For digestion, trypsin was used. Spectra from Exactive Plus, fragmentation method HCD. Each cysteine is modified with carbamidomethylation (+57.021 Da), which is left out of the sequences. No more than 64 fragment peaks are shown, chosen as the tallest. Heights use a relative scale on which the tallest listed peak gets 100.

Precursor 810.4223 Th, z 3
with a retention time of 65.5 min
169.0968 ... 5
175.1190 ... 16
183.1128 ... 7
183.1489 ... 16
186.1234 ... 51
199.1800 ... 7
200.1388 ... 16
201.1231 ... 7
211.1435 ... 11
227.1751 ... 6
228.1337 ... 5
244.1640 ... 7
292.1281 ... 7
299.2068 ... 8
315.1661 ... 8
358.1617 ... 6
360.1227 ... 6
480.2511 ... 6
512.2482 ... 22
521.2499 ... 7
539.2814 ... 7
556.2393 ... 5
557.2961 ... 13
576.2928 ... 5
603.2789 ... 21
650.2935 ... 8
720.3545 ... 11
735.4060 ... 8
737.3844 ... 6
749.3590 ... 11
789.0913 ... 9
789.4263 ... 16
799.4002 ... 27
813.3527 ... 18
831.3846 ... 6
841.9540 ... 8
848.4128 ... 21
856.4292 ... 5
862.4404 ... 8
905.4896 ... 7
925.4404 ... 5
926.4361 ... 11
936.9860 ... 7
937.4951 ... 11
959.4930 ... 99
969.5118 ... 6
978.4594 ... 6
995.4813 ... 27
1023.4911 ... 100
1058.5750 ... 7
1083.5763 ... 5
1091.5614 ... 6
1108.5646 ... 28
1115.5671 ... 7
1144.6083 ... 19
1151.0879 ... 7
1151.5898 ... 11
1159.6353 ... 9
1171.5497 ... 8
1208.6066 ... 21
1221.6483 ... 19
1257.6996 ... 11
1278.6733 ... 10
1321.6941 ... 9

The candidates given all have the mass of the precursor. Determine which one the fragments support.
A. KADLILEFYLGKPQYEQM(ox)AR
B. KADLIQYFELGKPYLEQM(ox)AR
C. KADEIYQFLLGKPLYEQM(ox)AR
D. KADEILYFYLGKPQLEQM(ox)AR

C; KADEIYQFLLGKPLYEQM(ox)AR.

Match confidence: confident, 99%
Peak identities: y1 (175.1190); y4 (521.2499); y5 (650.2935); y6 (813.3527); y7 (926.4361); y8 (1023.4911); y8²⁺ (512.2482); y9 (1151.5898); y9²⁺ (576.2928); y10 (1208.6066); y11 (1321.6941); y15²⁺ (936.9860); y18²⁺ (1115.5671); y19²⁺ (1151.0879); b2 (200.1388); b3 (315.1661); b5 (557.2961); b6 (720.3545); b7 (848.4128); b8 (995.4813); b9 (1108.5646); b10 (1221.6483); b11 (1278.6733); y6-CH4SO (749.3590); y7-CH4SO (862.4404); y8-CH4SO (959.4930); y8-CH4SO²⁺ (480.2511); y10-CH4SO (1144.6083); y11-CH4SO (1257.6996); b2-NH3 (183.1128); b5-H2O (539.2814); b7-NH3 (831.3846); b8-NH3 (978.4594); p-CH4SO³⁺ (789.0913); int(PL-CO) (183.1489); int(GK) (186.1234); int(LL-CO) (199.1800); int(PL) (211.1435); int(LL) (227.1751); int(YQ) (292.1281); int(LGK) (299.2068); int(DEI) (358.1617); p-CH4SO³⁺ 13C (789.4263); y15²⁺ 13C (937.4951)